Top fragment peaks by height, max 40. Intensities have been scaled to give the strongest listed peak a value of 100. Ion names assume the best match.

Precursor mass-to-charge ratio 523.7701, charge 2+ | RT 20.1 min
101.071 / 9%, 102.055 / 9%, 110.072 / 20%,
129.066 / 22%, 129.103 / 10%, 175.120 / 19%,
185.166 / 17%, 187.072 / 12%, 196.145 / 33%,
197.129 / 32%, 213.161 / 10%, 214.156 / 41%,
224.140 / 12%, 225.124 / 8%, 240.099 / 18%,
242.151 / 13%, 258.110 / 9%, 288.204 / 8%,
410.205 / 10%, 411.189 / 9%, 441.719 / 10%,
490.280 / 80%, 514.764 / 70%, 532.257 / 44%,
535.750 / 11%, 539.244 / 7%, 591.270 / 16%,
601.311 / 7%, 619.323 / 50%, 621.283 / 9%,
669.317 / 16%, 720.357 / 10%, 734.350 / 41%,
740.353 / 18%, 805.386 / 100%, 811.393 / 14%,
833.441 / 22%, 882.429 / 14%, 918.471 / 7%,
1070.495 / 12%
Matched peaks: {"y1 +R": 175.120, "y4 +PFA": 490.280, "y5 +E": 619.323, "y6 +D": 734.350, "y7 +A": 805.386, "y8 +I": 918.471, "b2 +QI": 242.151, "y5-18": 601.311, "b2-18": 224.140, "b2-17": 225.124, "b4-18": 410.205, "b4-17": 411.189, "b5-18": 539.244, "a1": 101.071, "a2": 214.156, "precursor-18^2": 514.764, "AD internal": 187.072, "Imm-E": 102.055}
Candidate sequences:
1. QIADEPFAR, almost certain
Elemental formula: C46H71N13O15
Mass error: +6.1 ppm
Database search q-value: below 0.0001
Protein match: Asparagine--tRNA ligase (asnS, Q72G53)
Location: 297-305
Protein's organism: Nitratidesulfovibrio vulgaris
Residues the ladder does not order: P6-A8

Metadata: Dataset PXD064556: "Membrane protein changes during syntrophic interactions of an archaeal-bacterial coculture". The study's record names Nitratidesulfovibrio vulgaris str. Hildenborough and Methanococcus maripaludis S2. Cleavage enzyme: trypsin. Mass spectrometer: Orbitrap Exploris 480. Fragmentation method: HCD.